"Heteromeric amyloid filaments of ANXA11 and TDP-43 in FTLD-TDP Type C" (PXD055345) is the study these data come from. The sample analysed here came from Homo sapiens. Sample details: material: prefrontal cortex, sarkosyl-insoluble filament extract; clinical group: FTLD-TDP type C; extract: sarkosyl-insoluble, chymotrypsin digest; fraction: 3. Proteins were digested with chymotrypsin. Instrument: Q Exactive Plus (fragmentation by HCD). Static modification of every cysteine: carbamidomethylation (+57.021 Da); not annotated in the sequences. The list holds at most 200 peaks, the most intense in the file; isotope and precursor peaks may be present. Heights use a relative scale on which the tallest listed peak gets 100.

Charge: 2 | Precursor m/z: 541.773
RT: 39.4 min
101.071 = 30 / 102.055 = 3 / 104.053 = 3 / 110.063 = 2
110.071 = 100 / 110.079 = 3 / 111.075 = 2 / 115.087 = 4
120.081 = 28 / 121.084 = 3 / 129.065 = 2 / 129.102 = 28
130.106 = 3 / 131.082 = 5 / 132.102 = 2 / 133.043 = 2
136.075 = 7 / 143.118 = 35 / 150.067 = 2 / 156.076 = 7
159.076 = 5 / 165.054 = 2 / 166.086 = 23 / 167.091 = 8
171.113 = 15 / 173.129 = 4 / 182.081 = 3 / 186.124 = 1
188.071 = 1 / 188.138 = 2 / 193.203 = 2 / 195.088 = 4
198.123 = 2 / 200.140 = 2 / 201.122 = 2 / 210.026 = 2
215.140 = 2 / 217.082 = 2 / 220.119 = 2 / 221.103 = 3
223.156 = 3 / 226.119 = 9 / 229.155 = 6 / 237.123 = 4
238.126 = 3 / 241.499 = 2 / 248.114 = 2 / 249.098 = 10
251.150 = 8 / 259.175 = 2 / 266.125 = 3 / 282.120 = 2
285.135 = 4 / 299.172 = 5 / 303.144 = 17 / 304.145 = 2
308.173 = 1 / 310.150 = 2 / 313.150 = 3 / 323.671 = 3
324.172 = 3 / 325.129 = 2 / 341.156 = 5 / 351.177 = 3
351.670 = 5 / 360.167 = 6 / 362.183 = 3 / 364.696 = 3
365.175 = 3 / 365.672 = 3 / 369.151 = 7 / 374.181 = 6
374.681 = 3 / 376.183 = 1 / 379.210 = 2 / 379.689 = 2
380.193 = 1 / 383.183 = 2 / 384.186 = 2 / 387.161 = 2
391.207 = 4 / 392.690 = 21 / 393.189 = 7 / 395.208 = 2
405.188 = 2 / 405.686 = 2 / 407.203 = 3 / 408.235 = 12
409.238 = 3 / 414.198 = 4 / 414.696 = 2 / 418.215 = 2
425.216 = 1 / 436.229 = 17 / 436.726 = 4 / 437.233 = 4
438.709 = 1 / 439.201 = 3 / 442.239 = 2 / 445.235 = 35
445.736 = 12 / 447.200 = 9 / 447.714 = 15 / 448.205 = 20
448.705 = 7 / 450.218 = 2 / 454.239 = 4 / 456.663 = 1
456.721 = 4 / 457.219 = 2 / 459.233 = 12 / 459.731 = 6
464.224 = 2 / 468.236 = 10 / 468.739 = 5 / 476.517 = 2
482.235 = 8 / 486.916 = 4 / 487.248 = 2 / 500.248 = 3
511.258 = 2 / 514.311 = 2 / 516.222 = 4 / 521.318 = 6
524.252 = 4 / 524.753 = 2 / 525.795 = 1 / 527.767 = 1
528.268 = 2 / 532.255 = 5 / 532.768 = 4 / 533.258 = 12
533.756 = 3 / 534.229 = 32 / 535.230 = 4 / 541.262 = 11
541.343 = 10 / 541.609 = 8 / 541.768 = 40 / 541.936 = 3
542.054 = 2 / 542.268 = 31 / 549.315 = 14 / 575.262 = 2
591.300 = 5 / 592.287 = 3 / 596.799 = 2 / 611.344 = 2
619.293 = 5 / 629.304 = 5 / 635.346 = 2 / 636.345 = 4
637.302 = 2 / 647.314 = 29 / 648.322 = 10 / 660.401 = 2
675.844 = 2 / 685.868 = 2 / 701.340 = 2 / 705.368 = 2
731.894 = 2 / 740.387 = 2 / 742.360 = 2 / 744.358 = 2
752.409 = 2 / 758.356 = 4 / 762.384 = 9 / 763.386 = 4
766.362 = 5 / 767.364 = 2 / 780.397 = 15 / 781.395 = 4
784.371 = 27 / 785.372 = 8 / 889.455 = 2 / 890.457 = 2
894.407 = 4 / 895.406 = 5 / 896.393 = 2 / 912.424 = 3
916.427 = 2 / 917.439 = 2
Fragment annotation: 166.086 (y1 +F), 303.144 (y2 +H), 360.167 (y3 +G), 447.200 (y4 +S), 534.229 (y5 +S), 647.314 (y6 +L), 784.371 (y7 +H), 392.690 (y7^2), 912.424 (y8 +Q), 456.721 (y8^2), 171.113 (b2 +GL), 299.172 (b3 +Q), 436.229 (b4 +H), 549.315 (b5 +L), 636.345 (b6 +S), 780.397 (b8 +SG), 459.233 (b9^2 +H), 285.135 (y2-H2O), 516.222 (y5-H2O), 629.304 (y6-H2O), 766.362 (y7-H2O), 895.406 (y8-NH3), 447.714 (y8-H2O^2), 448.205 (y8-NH3^2), 418.215 (b4-H2O), 705.368 (b7-H2O), 762.384 (b8-H2O), 143.118 (a2), 408.235 (a4), 521.318 (a5), 752.409 (a8), 532.768 (precursor-H2O^2), 533.258 (precursor-NH3^2), 541.768 (precursor^2), 167.091 (internal GH-CO), 173.129 (internal LS-CO), 195.088 (internal GH), 201.122 (internal LS), 223.156 (internal HL-CO), 251.150 (internal HL), 266.125 (internal QH), 282.120 (internal SGH), 369.151 (internal SSGH), 379.210 (internal LQH), 425.216 (internal HLSS), 101.071 (immonium Q), 110.071 (immonium H), 120.081 (immonium F), 111.075 (immonium H isotope), 121.084 (immonium F isotope), 304.145 (y2 isotope), 393.189 (y7^2 isotope), 409.238 (a4 isotope), 437.233 (b4 isotope), 448.705 (y8-NH3^2 isotope), 457.219 (y8^2 isotope), 459.731 (b9^2 isotope), 533.756 (precursor-NH3^2 isotope), 535.230 (y5 isotope), 542.268 (precursor^2 isotope), 648.322 (y6 isotope), 763.386 (b8-H2O isotope), 767.364 (y7-H2O isotope), 781.395 (b8 isotope), 785.372 (y7 isotope)
Possible sequences:
* GLQHLSSGHF - 0.99
Mods: none
Chemical formula: C48H71N15O14
Calculated mass: 1081.5305 Da
Explained intensity: 63%
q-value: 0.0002
Protein: Adenylate kinase 4, mitochondrial (AK4, P27144)
Observed mass: 1081.531 Da
Residues the ladder does not order: G1-L2